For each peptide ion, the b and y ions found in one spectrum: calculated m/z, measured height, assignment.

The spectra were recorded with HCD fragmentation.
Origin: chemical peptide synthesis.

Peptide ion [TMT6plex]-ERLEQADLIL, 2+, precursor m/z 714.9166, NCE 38
245.186:3 y(2)+
443.253:2 b(5)++
478.772:2 b(6)++
536.285:100 b(7)++
592.827:17 b(8)++
649.369:4 b(9)++
1071.563:13 b(7)+
1184.647:4 b(8)+

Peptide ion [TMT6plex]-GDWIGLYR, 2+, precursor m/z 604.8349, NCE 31
175.119:86 y(1)+
338.182:6 y(2)+
402.219:100 b(2)+
508.288:8 y(4)+
588.298:10 b(3)+
701.382:27 b(4)+
758.403:79 b(5)+
807.451:93 y(6)+
871.488:75 b(6)+
922.478:7 y(7)+
1034.551:30 b(7)+

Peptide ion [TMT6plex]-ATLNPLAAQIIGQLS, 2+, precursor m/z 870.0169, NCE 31
219.134:18 y(2)+
301.207:4 b(1)+
347.193:7 y(3)+
402.255:7 b(2)+
404.214:7 y(4)+
515.339:14 b(3)+
517.298:14 y(5)+
629.382:100 b(4)+
630.382:21 y(6)+
726.435:4 b(5)+
839.519:50 b(6)+
910.556:68 b(7)+
981.593:54 b(8)+
1109.652:64 b(9)+
1110.652:21 y(11)+
1222.736:39 b(10)+
1335.820:21 b(11)+
1392.841:7 b(12)+